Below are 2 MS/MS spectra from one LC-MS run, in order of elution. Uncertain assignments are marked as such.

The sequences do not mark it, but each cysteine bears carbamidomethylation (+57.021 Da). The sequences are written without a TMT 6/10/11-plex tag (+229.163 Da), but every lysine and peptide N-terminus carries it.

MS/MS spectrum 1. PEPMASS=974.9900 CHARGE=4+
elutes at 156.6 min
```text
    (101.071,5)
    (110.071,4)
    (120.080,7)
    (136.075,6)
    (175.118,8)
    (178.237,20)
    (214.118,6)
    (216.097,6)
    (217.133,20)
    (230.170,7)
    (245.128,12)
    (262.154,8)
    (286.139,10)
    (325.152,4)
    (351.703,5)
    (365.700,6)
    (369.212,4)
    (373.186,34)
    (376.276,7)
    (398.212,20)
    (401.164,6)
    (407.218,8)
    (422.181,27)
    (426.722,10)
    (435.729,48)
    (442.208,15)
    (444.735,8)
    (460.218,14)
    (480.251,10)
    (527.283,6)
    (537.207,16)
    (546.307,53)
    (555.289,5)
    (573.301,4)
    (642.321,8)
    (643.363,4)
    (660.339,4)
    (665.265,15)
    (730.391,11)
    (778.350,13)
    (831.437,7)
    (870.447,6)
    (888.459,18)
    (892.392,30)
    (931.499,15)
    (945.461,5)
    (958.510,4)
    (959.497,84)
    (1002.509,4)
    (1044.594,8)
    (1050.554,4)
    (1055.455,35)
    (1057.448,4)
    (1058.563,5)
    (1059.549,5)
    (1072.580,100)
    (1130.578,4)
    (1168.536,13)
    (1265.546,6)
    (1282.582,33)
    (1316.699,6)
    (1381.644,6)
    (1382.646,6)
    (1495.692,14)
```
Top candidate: TTNPSTGALPFQSLSVADLGDVNVNLYNLQDSCR with an M+1 precursor - 0.99
Calculated monoisotopic mass: 3894.9261 Da; Matched intensity: 74%; Protein: Agmatinase (AGMAT, A0ABI7ZF12); Order taken from the database: T1-N3, P10-F11, Q12-V22, S32-C33
Assigned peaks: 1072.580 b9; 959.497 b8; 546.307 b3; 1055.455 y8; 373.186 int(PFQ); 1282.582 y10; 892.392 y7; 422.181 y3; 217.133 int(PF-CO); 888.459 b7; 537.207 y4; 931.499 a8; 665.265 y5; 460.218 int(PFQS); 1495.692 y12; 778.350 y6; 1168.536 y9; 245.128 int(PF); 730.391 b5; 286.139 int(PST); 175.118 y1; 230.170 cleaved tag; 120.080 imm. F; 831.437 b6; 216.097 int(TN); 1316.699 b11; 1382.646 y11 13C; 136.075 imm. Y; 214.118 int(VN); 870.447 b7-H2O; 401.164 int(DLGD); 1265.546 y10-NH3; 527.283 int(PSTGAL); 1381.644 y11; 101.071 imm. Q; 643.363 b4; 573.301 int(PFQSL)

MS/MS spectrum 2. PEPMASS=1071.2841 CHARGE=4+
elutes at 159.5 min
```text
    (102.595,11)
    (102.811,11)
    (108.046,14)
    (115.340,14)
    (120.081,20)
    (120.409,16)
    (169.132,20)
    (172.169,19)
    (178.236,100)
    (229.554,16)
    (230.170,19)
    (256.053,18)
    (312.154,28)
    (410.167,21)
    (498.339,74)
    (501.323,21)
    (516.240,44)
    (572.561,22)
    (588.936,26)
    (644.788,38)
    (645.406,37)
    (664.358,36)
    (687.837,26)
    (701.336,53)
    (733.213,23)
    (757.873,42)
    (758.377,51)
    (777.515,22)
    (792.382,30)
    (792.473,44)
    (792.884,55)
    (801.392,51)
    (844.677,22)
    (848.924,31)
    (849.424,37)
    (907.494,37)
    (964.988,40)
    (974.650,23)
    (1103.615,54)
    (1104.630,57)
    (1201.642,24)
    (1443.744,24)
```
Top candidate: RYDHDDQELLSIVNLSNEFGDGTASGNPVDFFPILR with an M+2 precursor - 0.70 or RYDHDDQELLSIVN(+0.98)LSNEFGDGTASGNPVDFFPILR with an M+1 precursor - 0.15
The 1 Da shift has two readings: isotope or deamidation.
Protein: Cytochrome P450 1A1 (CYP1A1, Q5KQT7)
Assigned peaks for the leading candidate: 498.339 y4; 792.884 b11-NH3++; 1103.615 y9; 701.336 b9++; 758.377 b10++ 13C; 801.392 b11++; 792.473 y6; 516.240 b6++; 757.873 b10++; 644.788 b8++; 645.406 y5; 907.494 y7; 849.424 b12-NH3++; 664.358 b3; 848.924 b12-H2O++; 792.382 b11-H2O++; 312.154 int(PVD); 410.167 int(DFF); 120.081 imm. F; 230.170 cleaved tag

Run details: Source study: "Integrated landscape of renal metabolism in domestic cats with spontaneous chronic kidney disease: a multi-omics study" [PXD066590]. The sample was taken from Felis catus. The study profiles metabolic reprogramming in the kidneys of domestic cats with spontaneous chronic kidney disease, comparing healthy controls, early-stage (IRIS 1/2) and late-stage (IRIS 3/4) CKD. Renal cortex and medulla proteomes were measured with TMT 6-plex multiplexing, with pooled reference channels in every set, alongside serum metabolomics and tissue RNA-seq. The protein sample was treated with trypsin for digestion. The mass spectrometer used for acquisition was Orbitrap Fusion Lumos.